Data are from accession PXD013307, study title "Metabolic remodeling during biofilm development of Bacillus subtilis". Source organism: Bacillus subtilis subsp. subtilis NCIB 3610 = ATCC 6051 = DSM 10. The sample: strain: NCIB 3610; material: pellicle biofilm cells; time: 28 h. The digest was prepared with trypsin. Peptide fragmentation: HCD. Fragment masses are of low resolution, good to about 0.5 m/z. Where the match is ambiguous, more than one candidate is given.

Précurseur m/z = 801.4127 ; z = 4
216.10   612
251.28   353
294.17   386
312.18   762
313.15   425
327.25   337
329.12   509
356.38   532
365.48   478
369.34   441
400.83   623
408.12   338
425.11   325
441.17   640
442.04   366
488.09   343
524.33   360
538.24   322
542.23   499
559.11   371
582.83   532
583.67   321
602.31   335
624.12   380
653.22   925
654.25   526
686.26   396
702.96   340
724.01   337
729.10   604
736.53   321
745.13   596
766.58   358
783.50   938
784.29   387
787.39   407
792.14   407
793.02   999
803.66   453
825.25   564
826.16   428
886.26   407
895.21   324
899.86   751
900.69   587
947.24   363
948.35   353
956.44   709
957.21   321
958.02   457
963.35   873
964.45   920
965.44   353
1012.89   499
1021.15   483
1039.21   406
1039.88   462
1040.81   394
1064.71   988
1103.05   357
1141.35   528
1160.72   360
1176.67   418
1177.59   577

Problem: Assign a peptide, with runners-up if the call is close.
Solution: KINSTNAAYLSQLTDGVHLHTLTAPDEHR
Probability: 99%
Competing matches: -

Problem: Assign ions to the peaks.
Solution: y5 (653.22), b9 (963.35), y2 (312.18), y16²⁺ (899.86), y17²⁺ (956.44), y3 (441.17), b8²⁺ (400.83), y7 (825.25), y10 (1176.67), y14²⁺ (792.14), b13²⁺ (702.96)